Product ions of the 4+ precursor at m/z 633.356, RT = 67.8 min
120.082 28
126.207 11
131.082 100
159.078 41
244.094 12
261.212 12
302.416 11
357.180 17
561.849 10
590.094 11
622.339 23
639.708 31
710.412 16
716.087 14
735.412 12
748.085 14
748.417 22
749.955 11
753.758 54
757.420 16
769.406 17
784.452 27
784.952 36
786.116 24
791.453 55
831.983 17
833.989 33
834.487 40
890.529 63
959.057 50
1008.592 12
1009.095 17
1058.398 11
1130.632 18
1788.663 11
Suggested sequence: SALNEVHLVVMRLLSVFMSRTK
P(correct): 90%
Lower-ranked matches: nothing close
Explained intensity: 75%; Backbone bonds with an ion: 10 of 21; Neutral mass: 2529.395 Da; Order not shown by the fragments: S1-A2, N4-E5, V10-S15, M18-K22
Interpreted peaks:
120.082 28 Imm-F
126.207 11 unassigned
131.082 100 a2
159.078 41 b2
244.094 12 internal NE
261.212 12 unassigned
302.416 11 unassigned
357.180 17 internal LNE
561.849 10 unassigned
590.094 11 unassigned
622.339 23 y5
639.708 31 y16^3+
710.412 16 unassigned
716.087 14 unassigned
735.412 12 unassigned
748.085 14 unassigned
748.417 22 unassigned
749.955 11 unassigned
753.758 54 y19^3+
757.420 16 unassigned
769.406 17 y6
784.452 27 y13^2+
784.952 36 y13^2+ M+1
786.116 24 unassigned
791.453 55 y20^3+
831.983 17 b15^2+
833.989 33 y14^2+
834.487 40 y14^2+ M+1
890.529 63 y15^2+
959.057 50 y16^2+
1008.592 12 y17^2+
1009.095 17 y17^2+ M+1
1058.398 11 unassigned
1130.632 18 unassigned
1788.663 11 unassigned

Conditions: Digestion of the proteins employed trypsin. The instrument was Orbitrap Exploris 480, and the fragmentation method was HCD.